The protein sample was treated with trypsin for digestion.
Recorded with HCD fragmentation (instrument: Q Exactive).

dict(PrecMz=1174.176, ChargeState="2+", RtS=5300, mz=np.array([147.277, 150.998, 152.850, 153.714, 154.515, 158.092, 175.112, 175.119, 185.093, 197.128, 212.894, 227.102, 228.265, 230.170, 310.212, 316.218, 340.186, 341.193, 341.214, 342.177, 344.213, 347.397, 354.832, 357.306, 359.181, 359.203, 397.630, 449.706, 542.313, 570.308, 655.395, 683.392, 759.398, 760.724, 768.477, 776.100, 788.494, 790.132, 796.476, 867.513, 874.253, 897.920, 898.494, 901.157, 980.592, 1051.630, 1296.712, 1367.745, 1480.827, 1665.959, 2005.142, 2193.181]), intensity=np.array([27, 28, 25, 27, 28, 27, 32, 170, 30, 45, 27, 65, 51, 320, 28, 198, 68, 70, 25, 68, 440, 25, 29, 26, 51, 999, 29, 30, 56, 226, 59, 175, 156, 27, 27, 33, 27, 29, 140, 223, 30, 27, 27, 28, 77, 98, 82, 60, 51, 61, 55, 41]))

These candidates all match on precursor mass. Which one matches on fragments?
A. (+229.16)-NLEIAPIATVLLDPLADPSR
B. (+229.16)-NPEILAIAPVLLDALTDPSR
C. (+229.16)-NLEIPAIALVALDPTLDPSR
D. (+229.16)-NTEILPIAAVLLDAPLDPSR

Option B.

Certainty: very high, 99%
What each peak is: 158.092 (y1-NH3), 175.119 (y1), 185.093 (internal PS), 197.128 (internal PV), 227.102 (internal PE), 230.170 (intact tag), 310.212 (internal PVL), 316.218 (a1), 340.186 (internal PEI), 341.193 (y3-H2O), 342.177 (y3-NH3), 344.213 (b1), 359.203 (y3), 542.313 (a3), 570.308 (b3), 655.395 (a4), 683.392 (b4), 759.398 (y7), 768.477 (a5), 796.476 (b5), 867.513 (b6), 980.592 (b7), 1051.630 (b8), 1296.712 (y12), 1367.745 (y13), 1480.827 (y14)